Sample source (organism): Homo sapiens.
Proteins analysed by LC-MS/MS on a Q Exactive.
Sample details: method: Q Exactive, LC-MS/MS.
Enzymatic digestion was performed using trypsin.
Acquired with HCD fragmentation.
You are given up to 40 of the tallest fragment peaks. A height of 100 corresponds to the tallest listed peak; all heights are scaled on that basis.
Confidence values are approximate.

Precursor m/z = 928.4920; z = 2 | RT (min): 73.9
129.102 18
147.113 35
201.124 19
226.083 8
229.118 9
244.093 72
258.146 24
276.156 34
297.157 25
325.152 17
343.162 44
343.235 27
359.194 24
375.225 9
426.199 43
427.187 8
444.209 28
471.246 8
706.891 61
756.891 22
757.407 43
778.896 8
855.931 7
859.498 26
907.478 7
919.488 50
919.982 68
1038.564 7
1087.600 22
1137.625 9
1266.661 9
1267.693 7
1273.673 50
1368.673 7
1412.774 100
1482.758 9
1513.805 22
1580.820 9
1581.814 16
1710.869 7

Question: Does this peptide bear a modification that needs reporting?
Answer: None.

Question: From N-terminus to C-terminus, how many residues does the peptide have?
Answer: 16 residues.

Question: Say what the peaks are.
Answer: y1-H2O at 129.102, y1 at 147.113, int(VT) at 201.124, b2-H2O at 226.083, int(EV) at 229.118, b2 at 244.093, y2-H2O at 258.146, y2 at 276.156, b3-H2O at 325.152, b3 at 343.162, y3 at 375.225, b4-H2O at 426.199, b4-NH3 at 427.187, b4 at 444.209, y12^2+ at 706.891, y13^2+ at 757.407, y7 at 859.498, prec-H2O^2+ at 919.488, prec-NH3^2+ at 919.982, y9 at 1087.600, b12 at 1368.673, y12 at 1412.774, b14 at 1580.820, b14 isotope at 1581.814

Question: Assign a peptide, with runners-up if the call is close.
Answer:
- ENVTPEVLDRSQLVEK | very high

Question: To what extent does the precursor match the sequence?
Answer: The mass error is +0.4 ppm, as the calculated m/z is 928.4916.

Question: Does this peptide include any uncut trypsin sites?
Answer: Count: 1. Location: after R10.

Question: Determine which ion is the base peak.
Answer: Identity of m/z 1412.774: y12 - the last 12 residues (PEVLDRSQLVEK), charge 1+.

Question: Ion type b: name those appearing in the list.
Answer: b2, b3, b4, b12 and b14.